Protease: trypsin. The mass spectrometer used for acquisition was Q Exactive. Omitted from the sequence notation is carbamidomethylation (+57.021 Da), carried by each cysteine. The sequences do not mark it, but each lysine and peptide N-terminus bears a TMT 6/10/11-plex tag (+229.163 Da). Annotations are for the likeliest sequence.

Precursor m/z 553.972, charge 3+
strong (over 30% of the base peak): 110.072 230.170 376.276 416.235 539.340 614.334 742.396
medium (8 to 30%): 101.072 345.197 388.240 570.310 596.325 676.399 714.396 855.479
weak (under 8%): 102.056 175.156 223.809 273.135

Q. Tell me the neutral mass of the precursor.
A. Take the m/z, subtract 1.00728, multiply what remains by 3, and you get 1658.894 Da.

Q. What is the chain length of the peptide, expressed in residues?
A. Number of residues: 10.

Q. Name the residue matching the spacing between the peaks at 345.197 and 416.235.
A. The separation is 71.038, consistent with alanine (A) at residue mass 71.037.

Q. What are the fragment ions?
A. 101.07 [imm(Q)] | 102.06 [imm(E)] | 110.07 [imm(H)] | 230.17 [whole tag] | 345.20 [b1] | 376.28 [y1] | 388.24 [a2] | 416.24 [b2] | 539.34 [y2] | 596.33 [b4-H2O] | 614.33 [b4] | 676.40 [y3] | 714.40 [a5] | 742.40 [b5] | 855.48 [b6]

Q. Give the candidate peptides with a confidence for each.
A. DAPTQLEHYK
Probability correct: 99%
Close rivals: none close

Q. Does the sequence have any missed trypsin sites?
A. There are none.

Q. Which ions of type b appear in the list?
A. b1, b2, b4, b5 and b6.